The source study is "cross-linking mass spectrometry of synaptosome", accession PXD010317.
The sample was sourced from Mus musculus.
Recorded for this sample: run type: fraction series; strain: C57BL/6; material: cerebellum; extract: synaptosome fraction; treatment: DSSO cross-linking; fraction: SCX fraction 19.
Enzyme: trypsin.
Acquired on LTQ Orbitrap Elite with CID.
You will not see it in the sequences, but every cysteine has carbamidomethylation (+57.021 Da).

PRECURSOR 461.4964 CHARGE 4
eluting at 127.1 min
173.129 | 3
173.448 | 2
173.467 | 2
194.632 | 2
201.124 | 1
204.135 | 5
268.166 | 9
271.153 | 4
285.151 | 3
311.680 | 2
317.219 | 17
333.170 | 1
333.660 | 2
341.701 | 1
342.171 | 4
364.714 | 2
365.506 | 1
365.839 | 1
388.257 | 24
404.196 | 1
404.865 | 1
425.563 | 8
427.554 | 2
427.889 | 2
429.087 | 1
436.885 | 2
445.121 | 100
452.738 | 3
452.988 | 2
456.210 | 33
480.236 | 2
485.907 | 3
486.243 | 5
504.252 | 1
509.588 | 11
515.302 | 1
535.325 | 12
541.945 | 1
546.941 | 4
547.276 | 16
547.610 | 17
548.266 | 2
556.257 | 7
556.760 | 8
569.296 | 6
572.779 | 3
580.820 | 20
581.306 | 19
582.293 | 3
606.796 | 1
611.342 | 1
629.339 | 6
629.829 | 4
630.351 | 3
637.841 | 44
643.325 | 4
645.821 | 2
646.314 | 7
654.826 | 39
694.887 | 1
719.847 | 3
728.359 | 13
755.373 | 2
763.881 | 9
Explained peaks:
194.632,y4++
204.135,y2+
268.166,y5++
285.151,b5++
317.219,y3+
333.170,b6-H2O++
333.660,b6-NH3++
341.701,y6++
342.171,b6++
388.257,y4+
425.563,y11+++
436.885,b11+++
456.210,b4+
485.907,b12+++
486.243,b12+++ M+1
509.588,b13+++
515.302,y9++
535.325,y5+
569.296,b5+
572.779,b10-NH3++
580.820,y10++
637.841,y11++
645.821,b11-H2O++
646.314,b11-NH3++
654.826,b11++
719.847,b12-NH3++
728.359,b12++
755.373,b13-NH3++
763.881,b13++
Call: KDPDINMHPLFFALGK
Confidence: firm
Other possibilities: n/a
PTMs: none | Formula: C86H131N21O22S | Precursor mass error: +3.6 ppm | Cleavages seen: 9 of 15 | Protein match: Acyl-CoA (8-3)-desaturase (Fads1, Q920L1) | Residues: 231-246 | Precursor neutral mass: 1841.956 Da | Stretches of unproven order: K1-D4, H8-L10, G15-K16